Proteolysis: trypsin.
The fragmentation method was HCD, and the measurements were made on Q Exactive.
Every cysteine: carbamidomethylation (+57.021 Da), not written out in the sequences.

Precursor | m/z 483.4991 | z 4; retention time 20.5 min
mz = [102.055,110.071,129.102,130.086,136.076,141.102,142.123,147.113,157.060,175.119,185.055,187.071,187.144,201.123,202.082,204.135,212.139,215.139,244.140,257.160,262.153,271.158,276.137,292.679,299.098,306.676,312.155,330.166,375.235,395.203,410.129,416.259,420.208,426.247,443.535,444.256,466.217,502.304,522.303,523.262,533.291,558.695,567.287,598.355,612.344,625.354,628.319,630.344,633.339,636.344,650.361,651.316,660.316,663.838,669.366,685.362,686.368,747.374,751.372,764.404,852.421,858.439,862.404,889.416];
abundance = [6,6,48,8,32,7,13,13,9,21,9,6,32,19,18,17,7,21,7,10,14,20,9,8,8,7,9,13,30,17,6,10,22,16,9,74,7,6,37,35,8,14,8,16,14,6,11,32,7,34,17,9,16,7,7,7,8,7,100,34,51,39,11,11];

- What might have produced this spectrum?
  SRLSPAGEM[Oxidation]KPMPLSEGK
P(correct): 0.95

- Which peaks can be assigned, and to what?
  E immonium = 102.055; y1-H2O = 129.102; y1-NH3 = 130.086; y1 = 147.113; y2 = 204.135; b2 = 244.140; b5-H2O²⁺ = 262.153; b5²⁺ = 271.158; b6²⁺ = 306.676; LSE-H2O internal = 312.155; LSE internal = 330.166; a4 = 416.259; y4 = 420.208; b4-H2O = 426.247; b4 = 444.256; y5 = 533.291; y10²⁺ = 567.287; b6 = 612.344; y12-CH4SO²⁺ = 628.319; y6 = 630.344; b12²⁺ = 651.316; y12²⁺ = 660.316; b7 = 669.366; y8 = 858.439

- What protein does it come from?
  Bcl-2-like protein 13 (BCL2L13, Q9BXK5), residues 441 to 458.

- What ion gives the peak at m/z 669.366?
  Ion: b7. m/z: 669.366. Corresponds to the first 7 residues (SRLSPAG), charge 1+.